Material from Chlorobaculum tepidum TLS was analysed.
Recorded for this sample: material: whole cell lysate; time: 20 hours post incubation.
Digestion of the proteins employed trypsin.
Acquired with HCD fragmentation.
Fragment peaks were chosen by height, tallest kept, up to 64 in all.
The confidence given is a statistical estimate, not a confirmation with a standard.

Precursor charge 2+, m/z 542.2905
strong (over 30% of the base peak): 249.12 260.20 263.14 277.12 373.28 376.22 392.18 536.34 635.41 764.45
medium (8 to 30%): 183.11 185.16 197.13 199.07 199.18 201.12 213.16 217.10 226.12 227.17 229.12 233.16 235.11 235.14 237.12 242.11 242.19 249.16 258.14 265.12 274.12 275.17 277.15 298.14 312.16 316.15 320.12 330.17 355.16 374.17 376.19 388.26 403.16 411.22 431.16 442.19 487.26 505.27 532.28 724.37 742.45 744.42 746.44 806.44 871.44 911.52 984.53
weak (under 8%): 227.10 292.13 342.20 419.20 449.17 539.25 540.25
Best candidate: GDFEVYILK
ID confidence: 0.99
Competing matches: -
Error: +1.5 ppm
Bond coverage: 6 of 8
Protein: Transcription termination/antitermination protein NusA (nusA, Q8KFT2)
Location: 75-83
Species: Chlorobaculum tepidum
Identified fragments:
mz,ion
242.19,y2-H2O
260.20,y2
292.13,a3
320.12,b3
373.28,y3
374.17,internal-EVY-H2O
376.19,internal-FEV
376.22,internal-VYI
392.18,internal-EVY
431.16,b4-H2O
449.17,b4
505.27,y8-NH3++
536.34,y4
539.25,internal-FEVY
635.41,y5
746.44,y6-H2O
764.45,y6
911.52,y7